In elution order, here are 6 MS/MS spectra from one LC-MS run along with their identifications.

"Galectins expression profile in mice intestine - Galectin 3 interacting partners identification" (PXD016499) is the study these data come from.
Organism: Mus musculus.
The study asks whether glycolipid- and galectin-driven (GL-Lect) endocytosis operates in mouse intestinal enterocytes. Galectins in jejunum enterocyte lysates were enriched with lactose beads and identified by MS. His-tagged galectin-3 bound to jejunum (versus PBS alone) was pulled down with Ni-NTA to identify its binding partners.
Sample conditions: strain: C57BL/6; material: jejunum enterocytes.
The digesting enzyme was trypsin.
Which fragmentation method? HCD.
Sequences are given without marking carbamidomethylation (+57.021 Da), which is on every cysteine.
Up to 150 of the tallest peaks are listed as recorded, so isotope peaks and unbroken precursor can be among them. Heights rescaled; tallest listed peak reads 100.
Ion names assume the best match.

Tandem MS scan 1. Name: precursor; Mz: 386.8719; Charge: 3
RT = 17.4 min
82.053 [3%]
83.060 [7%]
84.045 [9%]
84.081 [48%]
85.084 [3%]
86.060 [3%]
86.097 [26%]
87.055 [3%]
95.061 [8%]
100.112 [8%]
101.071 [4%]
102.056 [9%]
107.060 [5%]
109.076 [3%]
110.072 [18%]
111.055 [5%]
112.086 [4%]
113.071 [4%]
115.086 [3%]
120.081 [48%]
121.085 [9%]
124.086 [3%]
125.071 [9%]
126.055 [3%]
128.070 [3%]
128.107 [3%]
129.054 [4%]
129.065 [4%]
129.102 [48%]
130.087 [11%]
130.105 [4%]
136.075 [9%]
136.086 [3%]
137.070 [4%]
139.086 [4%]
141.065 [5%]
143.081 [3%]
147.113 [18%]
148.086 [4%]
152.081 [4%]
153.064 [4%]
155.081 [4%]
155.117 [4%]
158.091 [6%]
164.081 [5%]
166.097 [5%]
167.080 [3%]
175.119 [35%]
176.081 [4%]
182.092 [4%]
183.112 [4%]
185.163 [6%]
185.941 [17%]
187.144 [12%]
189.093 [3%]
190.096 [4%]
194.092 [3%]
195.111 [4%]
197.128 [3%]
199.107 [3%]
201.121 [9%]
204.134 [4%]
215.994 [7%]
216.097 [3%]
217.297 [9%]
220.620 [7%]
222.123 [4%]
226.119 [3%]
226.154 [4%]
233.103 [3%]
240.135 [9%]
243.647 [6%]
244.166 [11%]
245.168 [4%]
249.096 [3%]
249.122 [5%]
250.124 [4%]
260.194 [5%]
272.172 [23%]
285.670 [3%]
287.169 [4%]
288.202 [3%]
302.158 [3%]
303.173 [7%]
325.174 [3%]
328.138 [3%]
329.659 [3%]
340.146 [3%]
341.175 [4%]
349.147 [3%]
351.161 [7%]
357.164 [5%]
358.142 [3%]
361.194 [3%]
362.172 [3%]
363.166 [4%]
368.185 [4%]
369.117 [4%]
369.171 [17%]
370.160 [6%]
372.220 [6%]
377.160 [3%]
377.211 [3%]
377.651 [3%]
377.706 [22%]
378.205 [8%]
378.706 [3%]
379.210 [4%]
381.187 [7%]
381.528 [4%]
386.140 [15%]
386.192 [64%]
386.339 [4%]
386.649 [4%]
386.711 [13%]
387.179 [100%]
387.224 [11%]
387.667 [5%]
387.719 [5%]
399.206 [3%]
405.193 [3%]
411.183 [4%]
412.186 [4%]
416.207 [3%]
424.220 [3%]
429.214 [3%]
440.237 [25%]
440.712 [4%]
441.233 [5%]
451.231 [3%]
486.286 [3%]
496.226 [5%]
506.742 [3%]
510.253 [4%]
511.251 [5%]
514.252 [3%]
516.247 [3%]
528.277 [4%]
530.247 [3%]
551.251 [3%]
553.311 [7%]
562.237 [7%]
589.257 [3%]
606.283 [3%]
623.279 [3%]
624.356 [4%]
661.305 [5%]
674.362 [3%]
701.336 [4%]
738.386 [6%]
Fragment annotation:
m/z 175.119: y1 +R
m/z 303.173: y2 +Q
m/z 440.237: y3 +H
m/z 220.620: y3²⁺
m/z 553.311: y4 +L
m/z 624.356: y5 +A
m/z 738.386: y6 +N
m/z 451.231: y7²⁺ +Y
m/z 606.283: b5
m/z 158.091: y1-NH3
m/z 361.194: y6-NH3²⁺
m/z 506.742: y8-H2O²⁺
m/z 240.135: b2-H2O
m/z 589.257: b5-NH3
m/z 381.187: p-NH3³⁺
m/z 349.147: int(YNA)
m/z 84.045: immonium E-H2O
m/z 84.081: immonium K-NH3
m/z 86.097: immonium L/I
m/z 87.055: immonium N
m/z 101.071: immonium Q
m/z 102.056: immonium E
m/z 110.072: immonium H
m/z 112.086: immonium R-NH3
m/z 136.075: immonium Y
m/z 85.084: immonium K-NH3 isotope
Top candidate: KEYNALHQR, 0.99
Mods: none; Molecular formula: C50H79N17O15; Stretches of unproven order: K1-E2

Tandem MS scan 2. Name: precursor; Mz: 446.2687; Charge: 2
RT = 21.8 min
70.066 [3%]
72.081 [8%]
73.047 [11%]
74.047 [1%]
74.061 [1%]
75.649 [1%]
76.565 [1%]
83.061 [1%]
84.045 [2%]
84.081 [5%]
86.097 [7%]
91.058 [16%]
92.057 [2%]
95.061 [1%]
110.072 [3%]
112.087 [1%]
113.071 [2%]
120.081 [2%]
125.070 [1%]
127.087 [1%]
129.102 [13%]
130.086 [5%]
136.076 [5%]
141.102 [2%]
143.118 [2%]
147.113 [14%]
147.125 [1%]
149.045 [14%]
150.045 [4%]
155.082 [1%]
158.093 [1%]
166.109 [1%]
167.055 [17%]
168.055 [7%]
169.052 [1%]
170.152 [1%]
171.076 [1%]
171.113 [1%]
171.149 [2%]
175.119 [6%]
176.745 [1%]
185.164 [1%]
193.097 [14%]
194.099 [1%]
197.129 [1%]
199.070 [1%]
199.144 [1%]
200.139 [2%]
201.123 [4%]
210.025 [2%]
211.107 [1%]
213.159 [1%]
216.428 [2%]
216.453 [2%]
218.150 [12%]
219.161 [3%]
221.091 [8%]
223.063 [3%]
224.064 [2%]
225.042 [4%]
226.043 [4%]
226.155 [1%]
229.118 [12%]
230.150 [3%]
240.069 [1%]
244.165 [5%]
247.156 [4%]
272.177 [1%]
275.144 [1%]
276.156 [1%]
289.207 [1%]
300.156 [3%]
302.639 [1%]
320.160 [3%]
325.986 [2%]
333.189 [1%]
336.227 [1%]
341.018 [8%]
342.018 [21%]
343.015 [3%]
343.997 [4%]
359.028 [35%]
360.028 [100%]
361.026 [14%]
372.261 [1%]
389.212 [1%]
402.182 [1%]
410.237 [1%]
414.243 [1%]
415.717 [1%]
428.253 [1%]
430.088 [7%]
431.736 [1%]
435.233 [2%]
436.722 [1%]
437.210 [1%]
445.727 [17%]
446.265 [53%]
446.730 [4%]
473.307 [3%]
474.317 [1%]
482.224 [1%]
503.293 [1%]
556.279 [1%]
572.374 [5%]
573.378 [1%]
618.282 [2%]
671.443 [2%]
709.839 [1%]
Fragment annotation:
m/z 147.113: y1 +K
m/z 244.165: y2 +P
m/z 372.261: y3 +K
m/z 473.307: y4 +T
m/z 572.374: y5 +V
m/z 671.443: y6 +V
m/z 336.227: y6²⁺
m/z 221.091: b2 +GY
m/z 320.160: b3 +V
m/z 129.102: y1-H2O
m/z 130.086: y1-NH3
m/z 226.155: y2-H2O
m/z 193.097: a2
m/z 446.265: p²⁺
m/z 70.066: immonium P
m/z 72.081: immonium V
m/z 74.061: immonium T
m/z 84.081: immonium K-NH3
m/z 136.076: immonium Y
m/z 194.099: a2 isotope
m/z 573.378: y5 isotope
Top candidate: GYVVTKPK, 0.99
Mods: none; Molecular formula: C42H70N10O11; Stretches of unproven order: G1-Y2

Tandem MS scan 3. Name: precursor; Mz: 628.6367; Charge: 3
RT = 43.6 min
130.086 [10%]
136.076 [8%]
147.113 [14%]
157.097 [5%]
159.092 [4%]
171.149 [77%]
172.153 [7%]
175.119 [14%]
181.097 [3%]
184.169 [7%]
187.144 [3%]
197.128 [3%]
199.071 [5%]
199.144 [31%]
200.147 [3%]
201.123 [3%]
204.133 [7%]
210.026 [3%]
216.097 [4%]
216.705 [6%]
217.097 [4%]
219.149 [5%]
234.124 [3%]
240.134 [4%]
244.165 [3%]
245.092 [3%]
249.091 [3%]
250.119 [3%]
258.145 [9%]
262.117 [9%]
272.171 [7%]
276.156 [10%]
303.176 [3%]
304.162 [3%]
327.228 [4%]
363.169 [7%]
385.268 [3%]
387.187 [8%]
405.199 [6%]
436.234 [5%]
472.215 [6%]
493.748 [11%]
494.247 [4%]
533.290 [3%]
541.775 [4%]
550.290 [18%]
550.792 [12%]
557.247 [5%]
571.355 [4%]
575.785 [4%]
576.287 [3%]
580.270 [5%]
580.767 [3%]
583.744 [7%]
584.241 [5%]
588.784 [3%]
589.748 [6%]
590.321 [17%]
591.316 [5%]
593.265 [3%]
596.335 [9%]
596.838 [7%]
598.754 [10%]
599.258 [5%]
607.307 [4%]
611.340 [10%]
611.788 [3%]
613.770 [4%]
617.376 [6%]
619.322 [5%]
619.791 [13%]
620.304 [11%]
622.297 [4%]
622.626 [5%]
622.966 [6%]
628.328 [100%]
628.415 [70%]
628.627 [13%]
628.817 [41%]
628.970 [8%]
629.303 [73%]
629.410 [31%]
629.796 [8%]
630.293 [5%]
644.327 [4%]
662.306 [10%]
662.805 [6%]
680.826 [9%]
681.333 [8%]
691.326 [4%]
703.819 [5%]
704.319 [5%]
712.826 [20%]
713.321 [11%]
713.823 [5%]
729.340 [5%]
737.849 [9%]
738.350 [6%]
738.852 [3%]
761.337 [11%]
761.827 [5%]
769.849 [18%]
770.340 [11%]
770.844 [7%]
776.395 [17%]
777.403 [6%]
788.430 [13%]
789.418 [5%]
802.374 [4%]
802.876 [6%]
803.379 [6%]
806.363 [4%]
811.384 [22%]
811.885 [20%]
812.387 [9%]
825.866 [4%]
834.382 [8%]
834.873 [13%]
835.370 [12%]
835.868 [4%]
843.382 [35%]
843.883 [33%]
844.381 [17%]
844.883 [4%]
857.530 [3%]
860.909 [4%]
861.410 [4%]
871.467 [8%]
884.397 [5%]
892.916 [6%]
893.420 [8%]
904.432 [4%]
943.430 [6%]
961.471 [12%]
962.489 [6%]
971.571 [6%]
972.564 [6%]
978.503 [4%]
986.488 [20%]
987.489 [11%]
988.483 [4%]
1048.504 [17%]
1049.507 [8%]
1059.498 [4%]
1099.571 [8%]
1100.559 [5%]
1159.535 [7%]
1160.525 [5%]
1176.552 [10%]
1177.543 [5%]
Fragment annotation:
m/z 147.113: y1 +K
m/z 276.156: y2 +E
m/z 405.199: y3 +E
m/z 533.290: y4 +K
m/z 590.321: y5 +G
m/z 776.395: y6 +W
m/z 961.471: y8 +GQ
m/z 1048.504: y9 +S
m/z 1176.552: y10 +Q
m/z 588.784: y10²⁺
m/z 662.306: y11²⁺ +M(ox)
m/z 712.826: y12²⁺ +T
m/z 769.849: y13²⁺ +N
m/z 843.382: y14²⁺ +F
m/z 892.916: y15²⁺ +V
m/z 199.144: b2 +VV
m/z 130.086: y1-NH3
m/z 258.145: y2-H2O
m/z 387.187: y3-H2O
m/z 1159.535: y10-NH3
m/z 580.270: y10-NH3²⁺
m/z 680.826: y12-CH4SO²⁺
m/z 703.819: y12-H2O²⁺
m/z 704.319: y12-NH3²⁺
m/z 737.849: y13-CH4SO²⁺
m/z 761.337: y13-NH3²⁺
m/z 811.384: y14-CH4SO²⁺
m/z 834.382: y14-H2O²⁺
m/z 834.873: y14-NH3²⁺
m/z 884.397: y15-NH3²⁺
m/z 171.149: a2
m/z 607.307: p-CH4SO³⁺
m/z 622.966: p-NH3³⁺
m/z 216.097: int(NT)
m/z 234.124: int(FN-CO)
m/z 249.091: int(TM(ox))
m/z 262.117: int(FN)
m/z 363.169: int(FNT)
m/z 159.092: immonium W
m/z 172.153: a2 isotope
m/z 200.147: b2 isotope
m/z 580.767: y10-NH3²⁺ isotope
m/z 662.805: y11²⁺ isotope
m/z 681.333: y12-CH4SO²⁺ isotope
m/z 713.321: y12²⁺ isotope
m/z 713.823: y12²⁺ 2nd isotope
m/z 738.350: y13-CH4SO²⁺ isotope
m/z 738.852: y13-CH4SO²⁺ 2nd isotope
m/z 777.403: y6 isotope
m/z 811.885: y14-CH4SO²⁺ isotope
m/z 812.387: y14-CH4SO²⁺ 2nd isotope
m/z 835.370: y14-NH3²⁺ isotope
m/z 835.868: y14-NH3²⁺ 2nd isotope
m/z 843.883: y14²⁺ isotope
m/z 844.381: y14²⁺ 2nd isotope
m/z 844.883: y14²⁺ 3rd isotope
m/z 893.420: y15²⁺ isotope
m/z 1049.507: y9 isotope
Top candidate: VVFNTM(ox)QSGQWGKEEK, 0.99
Mods: oxidation on M6; Molecular formula: C82H126N22O27S; Organism: Mus musculus; Stretches of unproven order: G9-Q10

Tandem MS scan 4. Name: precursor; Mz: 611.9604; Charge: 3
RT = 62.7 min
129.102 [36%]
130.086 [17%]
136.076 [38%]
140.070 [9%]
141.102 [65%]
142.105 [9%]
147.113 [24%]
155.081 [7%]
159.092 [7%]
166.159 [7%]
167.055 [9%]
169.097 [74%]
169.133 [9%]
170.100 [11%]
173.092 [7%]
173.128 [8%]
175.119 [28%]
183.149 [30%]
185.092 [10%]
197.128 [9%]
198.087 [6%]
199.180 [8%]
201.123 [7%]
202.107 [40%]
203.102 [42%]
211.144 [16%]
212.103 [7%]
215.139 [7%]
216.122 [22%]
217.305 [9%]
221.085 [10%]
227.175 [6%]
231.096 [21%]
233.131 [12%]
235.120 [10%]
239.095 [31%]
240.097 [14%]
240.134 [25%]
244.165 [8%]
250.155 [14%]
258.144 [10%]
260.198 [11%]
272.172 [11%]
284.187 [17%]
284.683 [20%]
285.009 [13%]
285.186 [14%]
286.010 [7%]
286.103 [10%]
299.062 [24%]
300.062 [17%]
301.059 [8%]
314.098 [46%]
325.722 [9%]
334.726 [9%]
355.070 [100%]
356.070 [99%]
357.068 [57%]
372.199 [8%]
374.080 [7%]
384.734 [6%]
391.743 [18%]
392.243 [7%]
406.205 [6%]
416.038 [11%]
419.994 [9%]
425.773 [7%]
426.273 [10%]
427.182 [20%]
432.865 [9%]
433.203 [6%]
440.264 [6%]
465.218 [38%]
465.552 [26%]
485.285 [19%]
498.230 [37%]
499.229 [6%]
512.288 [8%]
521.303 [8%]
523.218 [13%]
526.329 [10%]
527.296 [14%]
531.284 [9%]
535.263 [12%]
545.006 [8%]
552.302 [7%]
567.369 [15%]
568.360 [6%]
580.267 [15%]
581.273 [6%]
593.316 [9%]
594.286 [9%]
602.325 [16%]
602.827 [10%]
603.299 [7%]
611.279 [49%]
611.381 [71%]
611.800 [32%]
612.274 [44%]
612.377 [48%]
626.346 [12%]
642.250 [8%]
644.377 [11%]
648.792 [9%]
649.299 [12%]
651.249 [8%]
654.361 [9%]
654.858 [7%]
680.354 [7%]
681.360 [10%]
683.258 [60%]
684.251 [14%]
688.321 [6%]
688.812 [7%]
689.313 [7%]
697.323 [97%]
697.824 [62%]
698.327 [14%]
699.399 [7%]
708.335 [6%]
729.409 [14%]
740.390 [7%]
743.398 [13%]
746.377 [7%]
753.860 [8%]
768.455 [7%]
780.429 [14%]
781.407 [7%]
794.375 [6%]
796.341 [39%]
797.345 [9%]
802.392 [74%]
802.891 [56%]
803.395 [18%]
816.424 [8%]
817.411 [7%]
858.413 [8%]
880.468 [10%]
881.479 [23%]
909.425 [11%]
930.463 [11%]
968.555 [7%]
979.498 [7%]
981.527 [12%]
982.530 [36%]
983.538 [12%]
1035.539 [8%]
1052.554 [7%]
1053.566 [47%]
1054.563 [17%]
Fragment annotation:
m/z 175.119: y1 +R
m/z 272.172: y2 +P
m/z 743.398: y5 +WER
m/z 372.199: y5²⁺
m/z 858.413: y6 +D
m/z 580.267: y8²⁺ +WD
m/z 648.792: y9²⁺ +H
m/z 697.323: y10²⁺ +P
m/z 753.860: y11²⁺ +L
m/z 802.392: y12²⁺ +P
m/z 535.263: y12³⁺
m/z 231.096: b2 +TE
m/z 688.321: y10-H2O²⁺
m/z 688.812: y10-NH3²⁺
m/z 203.102: a2
m/z 159.092: immonium W
m/z 649.299: y9²⁺ isotope
m/z 689.313: y10-NH3²⁺ isotope
m/z 697.824: y10²⁺ isotope
m/z 698.327: y10²⁺ 2nd isotope
m/z 802.891: y12²⁺ isotope
m/z 803.395: y12²⁺ 2nd isotope
Top candidate: TEPLPHWDDWERPR, 0.99
Mods: none; Molecular formula: C83H116N24O24; Organism: Mus musculus; Stretches of unproven order: T1-E2, W7-D8, W10-R12

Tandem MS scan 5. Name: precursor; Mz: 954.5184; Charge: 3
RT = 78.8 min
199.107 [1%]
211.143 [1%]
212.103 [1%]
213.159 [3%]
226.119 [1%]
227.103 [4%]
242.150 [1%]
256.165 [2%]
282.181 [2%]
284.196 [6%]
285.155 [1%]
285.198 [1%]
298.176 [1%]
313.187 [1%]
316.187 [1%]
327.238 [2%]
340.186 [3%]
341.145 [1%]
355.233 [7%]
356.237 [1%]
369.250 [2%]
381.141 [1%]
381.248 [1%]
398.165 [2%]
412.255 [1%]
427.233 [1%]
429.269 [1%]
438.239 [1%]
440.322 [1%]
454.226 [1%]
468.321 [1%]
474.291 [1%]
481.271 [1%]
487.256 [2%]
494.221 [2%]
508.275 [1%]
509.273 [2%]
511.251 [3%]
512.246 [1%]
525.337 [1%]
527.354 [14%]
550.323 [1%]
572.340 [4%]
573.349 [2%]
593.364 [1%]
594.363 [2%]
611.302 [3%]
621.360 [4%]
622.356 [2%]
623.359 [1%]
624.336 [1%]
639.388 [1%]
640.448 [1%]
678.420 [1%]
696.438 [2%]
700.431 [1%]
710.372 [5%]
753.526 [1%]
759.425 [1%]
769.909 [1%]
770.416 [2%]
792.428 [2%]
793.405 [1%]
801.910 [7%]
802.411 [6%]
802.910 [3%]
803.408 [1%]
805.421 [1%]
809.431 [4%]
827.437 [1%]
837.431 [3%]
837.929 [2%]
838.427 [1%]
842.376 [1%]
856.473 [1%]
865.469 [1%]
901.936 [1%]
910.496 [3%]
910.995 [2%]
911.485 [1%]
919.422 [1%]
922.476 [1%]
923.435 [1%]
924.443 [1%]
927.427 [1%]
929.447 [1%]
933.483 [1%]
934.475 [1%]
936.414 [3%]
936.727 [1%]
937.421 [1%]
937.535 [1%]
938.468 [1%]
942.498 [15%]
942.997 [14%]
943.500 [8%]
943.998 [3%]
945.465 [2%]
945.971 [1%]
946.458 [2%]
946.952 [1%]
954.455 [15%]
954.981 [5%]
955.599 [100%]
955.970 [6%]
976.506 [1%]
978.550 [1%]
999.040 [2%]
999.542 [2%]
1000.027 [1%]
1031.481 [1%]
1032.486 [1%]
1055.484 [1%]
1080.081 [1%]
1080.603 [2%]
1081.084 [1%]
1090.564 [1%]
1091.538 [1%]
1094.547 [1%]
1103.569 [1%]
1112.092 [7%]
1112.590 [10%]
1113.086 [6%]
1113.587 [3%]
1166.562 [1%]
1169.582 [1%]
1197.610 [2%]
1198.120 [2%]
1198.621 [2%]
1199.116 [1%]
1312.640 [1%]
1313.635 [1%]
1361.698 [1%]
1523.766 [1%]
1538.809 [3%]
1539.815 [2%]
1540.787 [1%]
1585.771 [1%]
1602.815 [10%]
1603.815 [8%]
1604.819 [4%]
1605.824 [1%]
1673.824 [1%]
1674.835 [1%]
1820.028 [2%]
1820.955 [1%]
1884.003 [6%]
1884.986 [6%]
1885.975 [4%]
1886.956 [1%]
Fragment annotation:
m/z 572.340: y5
m/z 700.431: y6 +K
m/z 976.506: y8 +M(ox)E
m/z 1090.564: y9 +N
m/z 1361.698: y12 +GTI
m/z 1602.815: y15 +PGS
m/z 801.910: y15²⁺
m/z 1673.824: y16 +A
m/z 837.431: y16²⁺
m/z 1884.003: y18 +PL
m/z 942.498: y18²⁺
m/z 999.040: y19²⁺ +I
m/z 1112.092: y21²⁺ +PE
m/z 1197.610: y23²⁺ +GN
m/z 213.159: b2 +LV
m/z 284.196: b3 +A
m/z 355.233: b4 +A
m/z 468.321: b5 +I
m/z 525.337: b6 +G
m/z 639.388: b7 +N
m/z 865.469: b9 +PE
m/z 978.550: b10 +I
m/z 1538.809: y15-CH4SO
m/z 1585.771: y15-NH3
m/z 769.909: y15-CH4SO²⁺
m/z 793.405: y15-NH3²⁺
m/z 910.496: y18-CH4SO²⁺
m/z 933.483: y18-H2O²⁺
m/z 1080.081: y21-CH4SO²⁺
m/z 1103.569: y21-NH3²⁺
m/z 621.360: b7-H2O
m/z 327.238: a4
m/z 440.322: a5
m/z 199.107: int(PE-CO)
m/z 211.143: int(IP)
m/z 212.103: int(NP)
m/z 226.119: int(PQ)
m/z 227.103: int(PE)
m/z 242.150: int(VAA)
m/z 256.165: int(AAI)
m/z 282.181: int(PLA)
m/z 285.155: int(IGN)
m/z 313.187: int(AAIG)
m/z 340.186: int(PEI)
m/z 341.145: int(NPE)
m/z 398.165: int(GNPE)
m/z 454.226: int(NPEI)
m/z 550.323: int(PEIPL)
m/z 285.198: b3 isotope
m/z 356.237: b4 isotope
m/z 573.349: y5 isotope
m/z 770.416: y15-CH4SO²⁺ isotope
m/z 802.411: y15²⁺ isotope
m/z 802.910: y15²⁺ 2nd isotope
m/z 803.408: y15²⁺ 3rd isotope
m/z 837.929: y16²⁺ isotope
m/z 838.427: y16²⁺ 2nd isotope
m/z 910.995: y18-CH4SO²⁺ isotope
m/z 942.997: y18²⁺ isotope
m/z 943.500: y18²⁺ 2nd isotope
m/z 943.998: y18²⁺ 3rd isotope
m/z 999.542: y19²⁺ isotope
m/z 1112.590: y21²⁺ isotope
m/z 1113.086: y21²⁺ 2nd isotope
m/z 1113.587: y21²⁺ 3rd isotope
m/z 1198.120: y23²⁺ isotope
m/z 1198.621: y23²⁺ 2nd isotope
m/z 1199.116: y23²⁺ 3rd isotope
m/z 1539.815: y15-CH4SO isotope
m/z 1603.815: y15 isotope
m/z 1604.819: y15 2nd isotope
m/z 1605.824: y15 3rd isotope
m/z 1674.835: y16 isotope
Top candidate: LVAAIGNPEIPLAPGSGTINM(ox)EKPQSIK, 0.99
Mods: oxidation on M21; Molecular formula: C126H213N33O40S; Organism: Mus musculus; Stretches of unproven order: L1-V2, P8-E9, P11-L12, P14-S16, G17-I19, M21-E22, P24-K28

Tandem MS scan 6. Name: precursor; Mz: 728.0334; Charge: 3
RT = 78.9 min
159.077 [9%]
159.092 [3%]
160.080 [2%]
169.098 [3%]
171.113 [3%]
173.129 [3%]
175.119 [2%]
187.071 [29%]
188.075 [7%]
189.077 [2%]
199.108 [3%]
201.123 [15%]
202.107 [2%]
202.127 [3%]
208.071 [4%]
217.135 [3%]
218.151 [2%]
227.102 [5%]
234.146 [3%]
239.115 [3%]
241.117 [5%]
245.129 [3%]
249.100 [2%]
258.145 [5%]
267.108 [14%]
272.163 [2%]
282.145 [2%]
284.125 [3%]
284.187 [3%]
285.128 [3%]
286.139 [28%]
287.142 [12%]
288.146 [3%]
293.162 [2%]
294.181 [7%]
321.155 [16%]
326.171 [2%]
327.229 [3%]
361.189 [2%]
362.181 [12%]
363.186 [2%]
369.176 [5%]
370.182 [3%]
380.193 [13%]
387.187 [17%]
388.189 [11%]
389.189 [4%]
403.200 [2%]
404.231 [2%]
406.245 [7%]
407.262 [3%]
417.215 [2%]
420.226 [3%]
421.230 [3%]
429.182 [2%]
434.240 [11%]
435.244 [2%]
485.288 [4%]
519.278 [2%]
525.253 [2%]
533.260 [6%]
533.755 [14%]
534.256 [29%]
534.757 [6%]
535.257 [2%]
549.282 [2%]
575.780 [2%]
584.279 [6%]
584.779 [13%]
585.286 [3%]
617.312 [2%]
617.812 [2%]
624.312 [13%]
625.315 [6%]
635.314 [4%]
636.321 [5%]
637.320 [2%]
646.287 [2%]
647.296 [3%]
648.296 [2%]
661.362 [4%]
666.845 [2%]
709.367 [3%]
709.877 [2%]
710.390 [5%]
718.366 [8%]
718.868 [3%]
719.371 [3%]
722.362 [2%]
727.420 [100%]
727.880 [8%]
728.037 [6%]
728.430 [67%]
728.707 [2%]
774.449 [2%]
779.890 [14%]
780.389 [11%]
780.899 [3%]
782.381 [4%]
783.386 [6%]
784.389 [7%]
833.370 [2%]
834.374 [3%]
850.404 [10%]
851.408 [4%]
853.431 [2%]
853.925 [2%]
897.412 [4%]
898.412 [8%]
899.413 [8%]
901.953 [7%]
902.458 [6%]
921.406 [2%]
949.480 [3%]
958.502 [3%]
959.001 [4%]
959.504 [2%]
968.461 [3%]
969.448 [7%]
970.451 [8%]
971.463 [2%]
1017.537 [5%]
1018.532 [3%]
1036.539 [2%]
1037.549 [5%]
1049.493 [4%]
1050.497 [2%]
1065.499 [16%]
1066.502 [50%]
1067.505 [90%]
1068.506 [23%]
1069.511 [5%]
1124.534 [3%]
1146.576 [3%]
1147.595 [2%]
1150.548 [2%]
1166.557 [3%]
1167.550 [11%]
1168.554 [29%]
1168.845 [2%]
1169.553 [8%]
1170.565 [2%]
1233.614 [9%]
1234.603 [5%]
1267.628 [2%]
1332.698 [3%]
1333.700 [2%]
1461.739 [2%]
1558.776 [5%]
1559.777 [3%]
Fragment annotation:
m/z 218.151: y2 +AK
m/z 404.231: y3 +W
m/z 661.362: y5 +KE
m/z 774.449: y6 +L
m/z 1017.537: y8 +DQ
m/z 1146.576: y9 +E
m/z 1233.614: y10 +S
m/z 617.312: y10²⁺
m/z 1332.698: y11 +V
m/z 666.845: y11²⁺
m/z 1461.739: y12 +E
m/z 1558.776: y13 +P
m/z 779.890: y13²⁺
m/z 853.431: y14²⁺ +F
m/z 901.953: y15²⁺ +P
m/z 958.502: y16²⁺ +I
m/z 267.108: b2 +HE
m/z 380.193: b3 +I
m/z 624.312: b5 +PF
m/z 361.189: b6²⁺ +P
m/z 850.404: b7 +E
m/z 949.480: b8 +V
m/z 201.123: y2-NH3
m/z 249.100: b2-H2O
m/z 362.181: b3-H2O
m/z 239.115: a2
m/z 722.362: p-NH3³⁺
m/z 728.037: p³⁺
m/z 326.171: int(PEV)
m/z 159.092: immonium W
m/z 202.127: y2-NH3 isotope
m/z 363.186: b3-H2O isotope
m/z 617.812: y10²⁺ isotope
m/z 625.315: b5 isotope
m/z 780.389: y13²⁺ isotope
m/z 851.408: b7 isotope
m/z 902.458: y15²⁺ isotope
m/z 959.001: y16²⁺ isotope
m/z 959.504: y16²⁺ 2nd isotope
m/z 1018.532: y8 isotope
m/z 1333.700: y11 isotope
m/z 1559.777: y13 isotope
Top candidate: HEIPFPEVSEDQLKEWAK, 0.99
Mods: none; Molecular formula: C100H148N24O31; Organism: Mus musculus; Stretches of unproven order: H1-E2, D11-Q12, K14-E15, A17-K18